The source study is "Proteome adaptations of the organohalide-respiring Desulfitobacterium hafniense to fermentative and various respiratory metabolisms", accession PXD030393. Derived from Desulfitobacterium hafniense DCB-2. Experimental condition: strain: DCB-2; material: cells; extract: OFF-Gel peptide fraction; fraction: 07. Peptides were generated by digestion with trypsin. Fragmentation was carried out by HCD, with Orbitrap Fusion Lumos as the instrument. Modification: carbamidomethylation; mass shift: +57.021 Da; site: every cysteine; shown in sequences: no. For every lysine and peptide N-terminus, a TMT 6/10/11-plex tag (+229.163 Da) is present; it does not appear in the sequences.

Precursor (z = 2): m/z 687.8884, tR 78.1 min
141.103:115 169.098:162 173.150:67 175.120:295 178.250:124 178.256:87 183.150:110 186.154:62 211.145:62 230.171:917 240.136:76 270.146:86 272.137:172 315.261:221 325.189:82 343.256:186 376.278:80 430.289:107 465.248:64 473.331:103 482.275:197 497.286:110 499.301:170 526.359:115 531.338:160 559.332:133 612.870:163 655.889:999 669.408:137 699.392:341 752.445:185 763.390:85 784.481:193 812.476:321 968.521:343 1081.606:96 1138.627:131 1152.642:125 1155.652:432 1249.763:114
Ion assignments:
175.120 y1
230.171 whole tag
272.137 y2-NH3
315.261 a1
325.189 int. PLN
343.256 b1
430.289 b2
482.275 y4-NH3
499.301 y4
531.338 a3
559.332 b3
655.889 precursor-CH4SO++
669.408 y6
699.392 b5-CH4SO
752.445 y7-CH4SO
763.390 b5
812.476 b6-CH4SO
968.521 y9-CH4SO
What it could be:
- ISEM[+15.9949]GLPLNR: 99%
Modifications: oxidation on M4
Elemental formula: C56[13C]4H104N15[15N]O18S
Calculated monoisotopic mass: 1373.7540 Da
Precursor mass error: +6.0 ppm
Bonds covered: 7 of 9
Peptide ends: one end was not made by the enzyme